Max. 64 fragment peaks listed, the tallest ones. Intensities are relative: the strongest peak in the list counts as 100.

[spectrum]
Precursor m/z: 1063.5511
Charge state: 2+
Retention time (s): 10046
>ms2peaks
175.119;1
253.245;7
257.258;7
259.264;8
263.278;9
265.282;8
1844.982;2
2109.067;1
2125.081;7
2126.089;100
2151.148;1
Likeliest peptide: (+304.21)-SC(+57.02)EVLFNPFDDIIPR 0.60
Annotation:
m/z 175.12: y1
m/z 2126.09: prec

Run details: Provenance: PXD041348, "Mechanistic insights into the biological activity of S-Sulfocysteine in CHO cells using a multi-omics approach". In terms of species, the sample is from Cricetulus griseus. The sample: run type: fraction series; strain: CHO-K1 GS; material: cells; extract: tryptic peptides, high pH reversed-phase fraction; fraction: fraction 3. The proteins had been digested by trypsin. The data come from timsTOF Pro.